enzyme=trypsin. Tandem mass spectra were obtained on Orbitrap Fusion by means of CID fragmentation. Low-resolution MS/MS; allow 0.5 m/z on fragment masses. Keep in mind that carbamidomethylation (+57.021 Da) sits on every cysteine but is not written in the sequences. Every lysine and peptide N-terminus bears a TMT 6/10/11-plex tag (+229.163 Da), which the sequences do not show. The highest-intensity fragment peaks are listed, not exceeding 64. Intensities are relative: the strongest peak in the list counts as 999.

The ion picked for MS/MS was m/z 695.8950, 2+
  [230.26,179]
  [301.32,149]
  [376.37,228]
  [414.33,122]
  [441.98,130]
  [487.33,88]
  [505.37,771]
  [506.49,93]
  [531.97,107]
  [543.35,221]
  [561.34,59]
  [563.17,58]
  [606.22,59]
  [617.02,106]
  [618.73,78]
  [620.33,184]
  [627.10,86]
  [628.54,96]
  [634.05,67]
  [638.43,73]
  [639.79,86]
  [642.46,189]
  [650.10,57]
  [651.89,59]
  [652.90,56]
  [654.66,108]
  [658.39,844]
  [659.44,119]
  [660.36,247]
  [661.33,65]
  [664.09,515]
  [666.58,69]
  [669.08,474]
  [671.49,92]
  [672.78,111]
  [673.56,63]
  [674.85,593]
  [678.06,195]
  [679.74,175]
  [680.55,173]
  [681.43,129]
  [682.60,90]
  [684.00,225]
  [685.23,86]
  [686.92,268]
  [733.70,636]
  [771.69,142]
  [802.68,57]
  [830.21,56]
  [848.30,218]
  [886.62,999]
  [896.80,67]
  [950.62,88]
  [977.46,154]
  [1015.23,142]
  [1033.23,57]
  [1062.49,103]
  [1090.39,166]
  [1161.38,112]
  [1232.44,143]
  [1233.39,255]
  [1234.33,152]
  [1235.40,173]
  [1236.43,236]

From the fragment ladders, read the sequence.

Precursor m/z = 695.8950, charge = 2+, neutral mass = 1389.775 Da.

The y series goes from the C-terminus, and its starting value is water plus a proton (19.018):
y1 376.37: +357.35 = K(+229.16)
y2 505.37: +129.00 = E
y3 620.33: +114.96 = D
y4 733.70: +113.37 = L/I
y5 848.30: +114.60 = D
y6 977.46: +129.16 = E
y7 1090.39: +112.93 = L/I
What is left from the last y ion to MH+: 300.39 = A with the terminal +229.16

Reading from the N-terminal end, the b series starts at a proton (1.007):
b1 301.32: +300.31 = A with the terminal +229.16
b2 414.33: +113.01 = L/I
b3 543.35: +129.02 = E
b4 658.39: +115.04 = D
b6 886.62: +228.23 = a gap consistent with D + L/I, or E + V, or M + P, or N + N
Interval from the last b ion to the full peptide (MH+ less H2O): 486.15 = a gap consistent with E + K(+229.16)

Result: ALEDIDEK, 1389.776 Da (calculated). Telling L from I takes more than these masses.

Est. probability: 99%
Assigned peaks: 301.32 (b1); 376.37 (y1); 414.33 (b2); 487.33 (y2-H2O); 505.37 (y2); 506.49 (y2 iso1); 543.35 (b3); 620.33 (y3); 658.39 (b4); 659.44 (b4 iso1); 686.92 (parent-H2O²⁺); 733.70 (y4); 848.30 (y5); 886.62 (b6); 977.46 (y6); 1090.39 (y7)